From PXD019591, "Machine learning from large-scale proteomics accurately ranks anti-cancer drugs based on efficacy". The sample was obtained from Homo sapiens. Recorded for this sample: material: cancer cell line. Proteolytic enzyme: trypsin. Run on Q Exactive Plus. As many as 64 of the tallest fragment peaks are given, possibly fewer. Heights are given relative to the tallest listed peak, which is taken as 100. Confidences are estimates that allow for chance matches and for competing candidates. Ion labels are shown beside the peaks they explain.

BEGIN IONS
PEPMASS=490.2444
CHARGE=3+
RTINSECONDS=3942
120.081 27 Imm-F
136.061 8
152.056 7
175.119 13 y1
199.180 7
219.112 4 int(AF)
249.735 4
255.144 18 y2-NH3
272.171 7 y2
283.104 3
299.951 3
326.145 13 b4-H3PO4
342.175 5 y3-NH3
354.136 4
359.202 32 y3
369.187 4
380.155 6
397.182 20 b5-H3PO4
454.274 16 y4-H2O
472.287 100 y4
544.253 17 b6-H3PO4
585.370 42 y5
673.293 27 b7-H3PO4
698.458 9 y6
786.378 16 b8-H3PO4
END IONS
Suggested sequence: AS(ph)GQAFELILSPR
Probability: 99%
Could also be: -
Bonds covered: 6 of 12
Source protein: Stathmin (STMN1, P16949)
Position in protein: 15-27
Species: Homo sapiens
Measured neutral mass: 1467.711 Da